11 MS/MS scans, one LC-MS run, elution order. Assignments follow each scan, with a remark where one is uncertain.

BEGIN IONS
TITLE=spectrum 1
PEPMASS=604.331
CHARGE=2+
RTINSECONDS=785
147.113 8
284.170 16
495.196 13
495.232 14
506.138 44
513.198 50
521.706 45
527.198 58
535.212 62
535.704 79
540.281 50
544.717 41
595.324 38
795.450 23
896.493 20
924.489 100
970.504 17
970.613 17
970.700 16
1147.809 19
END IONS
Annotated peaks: 147.113 (y1), 284.170 (y2), 595.324 (prec-H2O++), 795.450 (b8), 896.493 (a9), 924.489 (b9)
Putative peptide: ARPTAQAVEHK
Match confidence: 90%
Could also be: none
Bond coverage: 3 of 10 | From protein: Flagellar outer dynein arm-docking complex protein (SS50377_19062, V6LAU6) | Protein positions: 120-130 | Observed mass: 1206.647 Da | Order taken from the database: A1-V8

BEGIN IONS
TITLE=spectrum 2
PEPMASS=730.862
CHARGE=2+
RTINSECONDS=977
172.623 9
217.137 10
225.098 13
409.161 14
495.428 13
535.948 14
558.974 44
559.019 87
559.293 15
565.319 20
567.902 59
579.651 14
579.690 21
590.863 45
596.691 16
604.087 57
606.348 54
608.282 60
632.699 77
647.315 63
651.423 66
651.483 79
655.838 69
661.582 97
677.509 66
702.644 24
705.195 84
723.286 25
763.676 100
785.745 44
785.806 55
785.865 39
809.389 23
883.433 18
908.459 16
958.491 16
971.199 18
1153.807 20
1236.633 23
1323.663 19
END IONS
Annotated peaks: 225.098 (b2), 565.319 (y5), 809.389 (y7), 908.459 (y8), 1236.633 (y11), 1323.663 (y12)
Putative peptide: HSSQLVEDGVHPR
Match confidence: 90%
Could also be: none
Bond coverage: 5 of 12 | From protein: T-complex protein 1 subunit eta (SS50377_11183, V6LVA0) | Protein positions: 112-124 | Observed mass: 1459.709 Da | Order taken from the database: S3-L5, E7-D8, G9-R13

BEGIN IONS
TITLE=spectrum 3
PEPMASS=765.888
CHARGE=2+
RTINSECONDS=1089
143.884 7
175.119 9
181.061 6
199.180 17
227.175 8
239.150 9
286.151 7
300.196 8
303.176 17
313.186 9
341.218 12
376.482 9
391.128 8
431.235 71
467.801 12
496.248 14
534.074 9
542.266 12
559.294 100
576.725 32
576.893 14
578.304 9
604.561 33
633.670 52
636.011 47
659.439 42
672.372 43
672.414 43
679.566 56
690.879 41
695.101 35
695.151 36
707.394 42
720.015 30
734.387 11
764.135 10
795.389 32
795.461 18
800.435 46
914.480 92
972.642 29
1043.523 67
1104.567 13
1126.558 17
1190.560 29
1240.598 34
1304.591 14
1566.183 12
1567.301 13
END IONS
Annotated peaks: 175.119 (y1), 199.180 (a2), 227.175 (b2), 286.151 (y2-NH3), 303.176 (y2), 341.218 (b3), 391.128 (int NM[Oxidation]E), 431.235 (y3), 542.266 (y4-NH3), 559.294 (y4), 672.372 (y5), 800.435 (y6), 914.480 (y7), 1043.523 (y8), 1126.558 (y9-CH4SO), 1190.560 (y9), 1240.598 (y10-CH4SO), 1304.591 (y10)
Putative peptide: ILNM[Oxidation]ENQLQQQR
Match confidence: 99%
Could also be: none
Bond coverage: 10 of 11 | From protein: Flagellar associated protein (SS50377_11648, V6LVE9) | Protein positions: 452-463 | Observed mass: 1529.761 Da | Order taken from the database: none

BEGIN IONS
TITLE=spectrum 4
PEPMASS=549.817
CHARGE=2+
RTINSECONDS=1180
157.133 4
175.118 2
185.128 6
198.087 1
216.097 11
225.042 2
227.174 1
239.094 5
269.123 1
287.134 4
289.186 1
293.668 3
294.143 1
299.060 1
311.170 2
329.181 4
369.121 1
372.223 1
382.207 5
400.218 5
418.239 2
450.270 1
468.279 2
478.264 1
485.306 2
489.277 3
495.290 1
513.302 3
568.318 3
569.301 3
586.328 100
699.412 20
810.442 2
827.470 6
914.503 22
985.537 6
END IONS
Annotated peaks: 157.133 (a2), 175.118 (y1), 185.128 (b2), 198.087 (int SQ-H2O), 216.097 (int SQ), 269.123 (int ASQ-H2O), 287.134 (int ASQ), 293.668 (y6++), 311.170 (int SQL-H2O), 329.181 (int SQL), 372.223 (a4), 382.207 (b4-H2O), 400.218 (b4), 418.239 (y4), 485.306 (a5), 489.277 (y5), 495.290 (b5-H2O), 513.302 (b5), 568.318 (y6-H2O), 569.301 (y6-NH3), 586.328 (y6), 699.412 (y7), 810.442 (y8-NH3), 827.470 (y8), 914.503 (y9), 985.537 (y10)
Putative peptide: LASQLPAGSVR
Match confidence: 99%
Could also be: none
Bond coverage: 8 of 10 | From protein: Uncharacterized protein (SS50377_15783, V6LIE4) | Protein positions: 739-749 | Observed mass: 1097.619 Da | Order taken from the database: G8-V10

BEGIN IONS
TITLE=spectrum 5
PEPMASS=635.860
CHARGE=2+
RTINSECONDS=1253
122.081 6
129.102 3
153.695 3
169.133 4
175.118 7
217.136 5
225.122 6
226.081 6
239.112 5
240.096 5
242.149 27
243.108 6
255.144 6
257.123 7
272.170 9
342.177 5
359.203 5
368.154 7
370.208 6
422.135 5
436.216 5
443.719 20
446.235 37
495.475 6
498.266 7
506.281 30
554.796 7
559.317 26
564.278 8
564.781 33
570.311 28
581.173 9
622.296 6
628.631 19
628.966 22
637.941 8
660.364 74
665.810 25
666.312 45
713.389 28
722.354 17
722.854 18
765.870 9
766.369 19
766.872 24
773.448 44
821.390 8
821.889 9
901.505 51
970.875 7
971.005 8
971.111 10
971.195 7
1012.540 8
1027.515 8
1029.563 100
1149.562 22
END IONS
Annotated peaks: 175.118 (y1), 225.122 (b2-NH3), 242.149 (b2), 255.144 (y2-NH3), 257.123 (int QQ), 272.170 (y2), 342.177 (y3-NH3), 359.203 (y3), 370.208 (b3), 446.235 (y4), 498.266 (b4), 506.281 (y9-H2O++), 559.317 (y5), 570.311 (y10-H2O++), 660.364 (y6), 773.448 (y7), 901.505 (y8), 1012.540 (y9-NH3), 1029.563 (y9)
Putative peptide: IQQQLTISSPR
Match confidence: 99%
Could also be: none
Bond coverage: 9 of 10 | From protein: Uncharacterized protein (SS50377_11373, V6LV19) | Protein positions: 454-464 | Observed mass: 1269.705 Da | Order taken from the database: I1-Q2

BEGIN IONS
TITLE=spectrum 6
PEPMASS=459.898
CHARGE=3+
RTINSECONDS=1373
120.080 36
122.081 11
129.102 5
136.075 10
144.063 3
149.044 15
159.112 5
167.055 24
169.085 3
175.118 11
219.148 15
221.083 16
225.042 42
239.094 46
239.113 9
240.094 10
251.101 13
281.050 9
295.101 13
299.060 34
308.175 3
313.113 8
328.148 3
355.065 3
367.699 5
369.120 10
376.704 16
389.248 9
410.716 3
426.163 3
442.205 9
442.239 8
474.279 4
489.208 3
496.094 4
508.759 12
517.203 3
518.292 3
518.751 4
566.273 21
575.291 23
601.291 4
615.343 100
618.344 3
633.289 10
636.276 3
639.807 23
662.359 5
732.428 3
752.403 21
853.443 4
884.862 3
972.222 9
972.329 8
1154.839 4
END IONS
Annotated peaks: 120.080 (immonium F), 136.075 (immonium Y), 175.118 (y1), 219.148 (a2), 239.113 (int TH), 308.175 (y5++), 328.148 (int PET), 367.699 (y6-H2O++), 376.704 (y6++), 389.248 (y3), 426.163 (int FDY), 508.759 (y8++), 517.203 (int DYTH), 518.292 (y4), 566.273 (y9++), 615.343 (y5), 639.807 (y10++), 752.403 (y6), 853.443 (y7)
Putative peptide: VFDYTHPETLR
Match confidence: 99%
Could also be: none
Bond coverage: 9 of 10 | From protein: 1,4-alpha-glucan branching enzyme (SS50377_14945, V6LK50) | Protein positions: 323-333 | Observed mass: 1376.672 Da | Order taken from the database: T9-L10

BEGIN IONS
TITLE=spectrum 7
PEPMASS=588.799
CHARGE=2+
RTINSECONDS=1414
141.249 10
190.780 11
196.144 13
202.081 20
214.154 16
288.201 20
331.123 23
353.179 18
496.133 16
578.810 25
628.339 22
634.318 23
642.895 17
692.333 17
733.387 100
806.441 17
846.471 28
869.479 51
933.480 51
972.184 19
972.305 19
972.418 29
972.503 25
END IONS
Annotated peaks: 202.081 (b2), 331.123 (b3), 634.318 (y5), 733.387 (y6), 846.471 (y7)
Putative peptide: SNEIVINMEK
Match confidence: 90%
Could also be: none
Bond coverage: 4 of 9 | From protein: Uncharacterized protein (SS50377_10269, V6M7D1) | Protein positions: 237-246 | Observed mass: 1175.583 Da | Order taken from the database: S1-N2, I6-K10

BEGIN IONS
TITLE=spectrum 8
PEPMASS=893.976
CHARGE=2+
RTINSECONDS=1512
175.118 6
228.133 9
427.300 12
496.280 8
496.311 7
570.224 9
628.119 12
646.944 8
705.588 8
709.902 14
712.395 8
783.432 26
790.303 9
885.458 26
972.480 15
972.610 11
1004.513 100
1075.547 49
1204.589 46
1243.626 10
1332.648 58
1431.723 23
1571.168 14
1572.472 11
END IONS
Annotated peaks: 175.118 (y1), 228.133 (int NL), 712.395 (b6), 783.432 (b7), 885.458 (prec-NH3++), 1004.513 (y9), 1075.547 (y10), 1204.589 (y11), 1332.648 (y12), 1431.723 (y13)
Putative peptide: KNLVQEAPFGATQLDR
Match confidence: 90%
Could also be: none
Bond coverage: 6 of 15 | From protein: Flagella associated protein (SS50377_18902, V6LAX1) | Protein positions: 97-112 | Observed mass: 1785.937 Da | Order taken from the database: K1-L3, P8-D15

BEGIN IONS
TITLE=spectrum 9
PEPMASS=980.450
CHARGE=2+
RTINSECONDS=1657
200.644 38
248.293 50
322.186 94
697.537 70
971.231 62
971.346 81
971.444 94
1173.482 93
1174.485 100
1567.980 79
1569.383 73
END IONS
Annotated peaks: 322.186 (y2), 971.444 (prec-H2O++), 1173.482 (y10), 1174.485 (y10 isotope)
Putative peptide: MAQPLFVEGM[Oxidation]SNTTDFR
Match confidence: 60%
Could also be: none
Observed mass: 1958.885 Da

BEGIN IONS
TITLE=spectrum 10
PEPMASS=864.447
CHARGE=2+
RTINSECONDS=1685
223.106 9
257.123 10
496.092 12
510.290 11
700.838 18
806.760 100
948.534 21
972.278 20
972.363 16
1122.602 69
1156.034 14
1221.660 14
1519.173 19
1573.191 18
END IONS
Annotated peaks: 223.106 (a2), 510.290 (y4), 948.534 (y8), 1122.602 (y10), 1221.660 (y11)
Putative peptide: SYQQVSSPEVISYLK
Match confidence: 90%
Could also be: none
Bond coverage: 4 of 14 | Observed mass: 1726.879 Da | Order taken from the database: S1-Q4, P8-I11, S12-K15

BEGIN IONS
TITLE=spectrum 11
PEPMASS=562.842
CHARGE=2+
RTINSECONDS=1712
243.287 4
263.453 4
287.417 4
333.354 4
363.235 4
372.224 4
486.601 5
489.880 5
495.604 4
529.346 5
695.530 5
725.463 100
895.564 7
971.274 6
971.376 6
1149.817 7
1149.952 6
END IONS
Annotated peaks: 363.235 (y7++), 529.346 (y5), 725.463 (y7), 895.564 (y9)
Putative peptide: ASAGIPVALGIR
Match confidence: 90%
Could also be: none
Bond coverage: 3 of 11 | From protein: Protein phosphatase 2A regulatory subunit (SS50377_16825, V6LIC3) | Protein positions: 670-681 | Observed mass: 1123.669 Da | Order taken from the database: A1-A3, G4-I5, P6-V7, A8-R12

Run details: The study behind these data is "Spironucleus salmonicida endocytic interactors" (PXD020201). Source species: Spironucleus salmonicida. Recorded for this sample: extract: native anti-HA co-immunoprecipitation eluate. The digesting enzyme was trypsin. Which instrument? Orbitrap Fusion Lumos.